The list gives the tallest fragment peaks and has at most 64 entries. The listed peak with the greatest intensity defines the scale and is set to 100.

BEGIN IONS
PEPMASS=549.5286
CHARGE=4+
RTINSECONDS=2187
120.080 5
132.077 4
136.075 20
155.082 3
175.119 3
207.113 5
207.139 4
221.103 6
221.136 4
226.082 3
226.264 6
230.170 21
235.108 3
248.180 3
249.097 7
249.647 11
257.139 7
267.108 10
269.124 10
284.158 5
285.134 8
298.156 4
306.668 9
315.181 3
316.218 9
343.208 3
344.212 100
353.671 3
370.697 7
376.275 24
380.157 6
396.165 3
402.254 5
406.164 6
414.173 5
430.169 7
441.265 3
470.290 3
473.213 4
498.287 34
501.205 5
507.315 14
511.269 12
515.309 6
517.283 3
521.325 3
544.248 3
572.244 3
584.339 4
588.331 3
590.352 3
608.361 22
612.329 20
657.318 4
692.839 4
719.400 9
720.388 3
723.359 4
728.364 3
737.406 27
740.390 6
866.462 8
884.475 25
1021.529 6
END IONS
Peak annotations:
376.275,y1 +K(+229.16)
507.315,y2 +M
608.361,y3 +T
737.406,y4 +E
884.475,y5 +F
1021.529,y6 +H
511.269,y6++
657.318,y8++ +YE
692.839,y9++ +A
728.364,y10++ +A
344.212,b1 +(+229.16)-N
441.265,b2 +P
498.287,b3 +G
612.329,b4 +N
740.390,b5 +Q
590.352,y3-H2O
719.400,y4-H2O
866.462,y5-H2O
723.359,b5-NH3
316.218,a1
470.290,a3
155.082,int PG
207.113,int AY-CO
235.108,int AY
249.097,int EH-H2O
257.139,int HF-CO
267.108,int EH
269.124,int PGN
285.134,int HF
396.165,int EHF-H2O
414.173,int EHF
430.169,int YEH
501.205,int AYEH
120.080,imm. F
136.075,imm. Y
230.170,tag ion
First choice: (+229.16)-NPGNQAAYEHFETMK(+229.16)
Match confidence: 99%
Elemental formula: C91[13C]8H149N23[15N]2O29S | Precursor mass error: -1.4 ppm | Share of listed intensity explained: 78% | Cleavages seen: 13 of 14 | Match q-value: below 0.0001 | Protein match: Vinculin (VCL, P18206) | Position in protein: 685-699 | Species: Homo sapiens | Measured neutral mass: 2194.085 Da

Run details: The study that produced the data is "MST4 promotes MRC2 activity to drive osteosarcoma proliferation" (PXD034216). The origin of the sample is Homo sapiens. Sample details: strain: SaOS-2; material: osteosarcoma cells; tmt mix: MST4 overexpression and empty vector control, three replicates each. Enzyme used for proteolysis: trypsin. Instrument and fragmentation method: Orbitrap Fusion, HCD.